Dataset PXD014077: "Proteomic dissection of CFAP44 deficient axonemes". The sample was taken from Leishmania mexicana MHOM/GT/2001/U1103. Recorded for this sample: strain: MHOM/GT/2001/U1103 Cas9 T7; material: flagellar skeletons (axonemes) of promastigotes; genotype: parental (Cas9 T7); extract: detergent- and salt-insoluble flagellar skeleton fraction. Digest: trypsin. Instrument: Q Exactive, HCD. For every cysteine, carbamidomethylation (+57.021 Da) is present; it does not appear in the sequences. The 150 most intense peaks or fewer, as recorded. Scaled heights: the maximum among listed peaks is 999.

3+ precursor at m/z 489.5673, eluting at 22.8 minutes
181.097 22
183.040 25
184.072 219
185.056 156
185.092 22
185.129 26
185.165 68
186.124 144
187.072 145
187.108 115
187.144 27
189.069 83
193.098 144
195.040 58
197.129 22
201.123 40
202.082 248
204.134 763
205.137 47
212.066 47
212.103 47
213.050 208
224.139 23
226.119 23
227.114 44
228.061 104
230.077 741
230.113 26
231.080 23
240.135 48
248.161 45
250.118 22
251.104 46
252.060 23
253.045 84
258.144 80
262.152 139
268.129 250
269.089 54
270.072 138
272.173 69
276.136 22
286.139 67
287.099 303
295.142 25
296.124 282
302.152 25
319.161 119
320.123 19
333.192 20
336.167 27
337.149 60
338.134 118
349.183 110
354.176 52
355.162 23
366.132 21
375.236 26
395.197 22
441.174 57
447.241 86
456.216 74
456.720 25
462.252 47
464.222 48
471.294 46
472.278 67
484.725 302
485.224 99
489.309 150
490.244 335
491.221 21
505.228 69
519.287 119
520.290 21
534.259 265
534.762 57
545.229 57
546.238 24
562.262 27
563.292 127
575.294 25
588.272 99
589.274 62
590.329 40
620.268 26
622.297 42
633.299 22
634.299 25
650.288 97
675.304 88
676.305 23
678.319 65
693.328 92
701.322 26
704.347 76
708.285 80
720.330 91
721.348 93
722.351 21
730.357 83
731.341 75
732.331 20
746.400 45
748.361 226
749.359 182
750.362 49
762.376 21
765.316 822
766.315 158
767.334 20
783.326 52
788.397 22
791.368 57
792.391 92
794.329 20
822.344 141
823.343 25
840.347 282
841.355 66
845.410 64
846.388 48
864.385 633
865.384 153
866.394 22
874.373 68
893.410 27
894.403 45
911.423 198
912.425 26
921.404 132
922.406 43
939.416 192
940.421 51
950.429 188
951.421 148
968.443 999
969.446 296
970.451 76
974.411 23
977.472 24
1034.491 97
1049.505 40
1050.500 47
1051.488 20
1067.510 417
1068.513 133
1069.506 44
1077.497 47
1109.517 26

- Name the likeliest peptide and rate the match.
    NDGIVGYSRGEDGK: 0.99

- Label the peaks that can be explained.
  y9 968.443, y2 204.134, b2 230.077, y10 1067.510, b3 287.099, y9++ 484.725, y9 isotope 969.446, y10++ 534.259, a2 202.082, y7 748.361, b2-NH3 213.050, y8 911.423, y9-H2O 950.429, y7 isotope 749.359, int GE 187.072, y2-H2O 186.124, b3-NH3 270.072, y10 isotope 1068.513, y3 319.161, y2-NH3 187.108, y9++ isotope 485.224, y9 2nd isotope 970.451, y8++ 456.216, y5 505.228, int DGI 286.139, y10++ isotope 534.762, b3-H2O 269.089, y7 2nd isotope 750.362, int GYSR 464.222, y2 isotope 205.137, b2-H2O 212.066, y10-H2O isotope 1050.500, int YS 251.104, y8-NH3 894.403, y10-H2O 1049.505, y8-H2O 893.410, b7-H2O 701.322, y8 isotope 912.425, y8++ isotope 456.720, b2 isotope 231.080

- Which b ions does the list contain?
  b2 and b3.

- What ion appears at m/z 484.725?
  The ion y9++ accounts for m/z 484.725: the last 9 residues (GYSRGEDGK), charge 2+.